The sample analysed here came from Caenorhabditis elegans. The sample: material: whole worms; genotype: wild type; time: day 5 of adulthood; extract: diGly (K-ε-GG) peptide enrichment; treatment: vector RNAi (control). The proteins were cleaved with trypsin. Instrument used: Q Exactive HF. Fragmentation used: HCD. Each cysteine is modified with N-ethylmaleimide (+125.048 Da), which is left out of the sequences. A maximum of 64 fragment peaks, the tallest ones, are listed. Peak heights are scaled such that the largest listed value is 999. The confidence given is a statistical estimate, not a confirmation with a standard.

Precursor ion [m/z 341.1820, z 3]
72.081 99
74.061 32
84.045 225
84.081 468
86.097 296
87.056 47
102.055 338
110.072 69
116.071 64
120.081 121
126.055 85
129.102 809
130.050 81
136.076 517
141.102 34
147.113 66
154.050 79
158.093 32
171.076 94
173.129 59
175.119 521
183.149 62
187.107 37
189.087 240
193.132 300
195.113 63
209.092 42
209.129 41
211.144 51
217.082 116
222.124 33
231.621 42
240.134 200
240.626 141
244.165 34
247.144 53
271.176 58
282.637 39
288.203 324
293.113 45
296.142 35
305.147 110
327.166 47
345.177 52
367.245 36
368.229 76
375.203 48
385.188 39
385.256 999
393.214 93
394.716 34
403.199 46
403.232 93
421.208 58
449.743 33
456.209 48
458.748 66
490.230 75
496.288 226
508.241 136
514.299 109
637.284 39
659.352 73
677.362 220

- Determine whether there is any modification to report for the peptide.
  No, none.

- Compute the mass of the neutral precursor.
  1020.524 Da, found by subtracting 1.00728 from the m/z and multiplying the difference by 3.

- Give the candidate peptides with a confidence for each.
  SEKYEPLR (prob. 99%)

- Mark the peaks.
  immonium E-H2O at 84.045, immonium K-NH3 at 84.081, immonium L/I at 86.097, immonium E at 102.055, immonium Y at 136.076, y1-NH3 at 158.093, y1 at 175.119, int. PL-CO at 183.149, a2 at 189.087, y3++ at 193.132, int. PL at 211.144, b2 at 217.082, y2-NH3 at 271.176, y2 at 288.203, int. YE at 293.113, b3-H2O at 327.166, b3 at 345.177, y3-H2O at 367.245, y3-NH3 at 368.229, y3 at 385.256, y6-NH3++ at 394.716, int. EKY-H2O at 403.199, y6++ at 403.232, int. EKY at 421.208, y7-H2O++ at 458.748, b4-H2O at 490.230, y4-H2O at 496.288, b4 at 508.241, y4 at 514.299, b5 at 637.284, y5-H2O at 659.352, y5 at 677.362

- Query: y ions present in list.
  y1, y2, y3, y4, y5 and y6.

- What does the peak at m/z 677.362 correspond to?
  Ion: y5. m/z: 677.362. Corresponds to the last 5 residues (YEPLR), charge 1+.

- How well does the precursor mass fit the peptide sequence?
  Using the theoretical m/z of 341.1819, one obtains an error of +0.2 ppm.

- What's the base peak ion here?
  Ion y3 is the peak at m/z 385.256: the last 3 residues (PLR), charge 1+.